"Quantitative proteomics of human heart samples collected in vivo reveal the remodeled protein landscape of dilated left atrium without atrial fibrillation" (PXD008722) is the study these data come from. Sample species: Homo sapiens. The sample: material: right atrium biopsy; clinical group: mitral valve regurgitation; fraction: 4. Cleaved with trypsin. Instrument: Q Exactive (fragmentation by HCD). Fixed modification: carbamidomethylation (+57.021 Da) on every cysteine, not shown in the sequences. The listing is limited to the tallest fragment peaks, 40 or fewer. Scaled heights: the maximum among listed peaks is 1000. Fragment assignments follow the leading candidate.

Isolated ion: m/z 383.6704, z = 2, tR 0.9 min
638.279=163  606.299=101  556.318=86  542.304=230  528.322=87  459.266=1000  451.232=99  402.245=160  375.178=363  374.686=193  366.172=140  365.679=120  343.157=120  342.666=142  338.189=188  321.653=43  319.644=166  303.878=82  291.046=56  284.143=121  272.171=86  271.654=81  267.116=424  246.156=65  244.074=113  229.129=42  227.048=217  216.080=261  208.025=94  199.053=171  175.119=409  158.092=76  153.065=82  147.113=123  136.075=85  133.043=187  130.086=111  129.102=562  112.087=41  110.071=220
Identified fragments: 175.119 y1 | 246.156 y2 | 402.245 y4 | 459.266 y5 | 606.299 y6 | 158.092 y1-17 | 229.129 y2-17 | 542.304 y6-64 | 244.074 b2-64 | 133.043 a1 | 112.087 R-17 immonium
Peptide call: CM[Oxidation]GGVAR - firm, 99%
Monoisotopic mass: 765.3262 Da | Matched intensity: 34% | Cleavages seen: 5 of 6 | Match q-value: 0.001 | From protein: 5'-nucleotidase (NT5E, P21589) | Protein positions: 57-63 | Order not shown by the fragments: G4-V5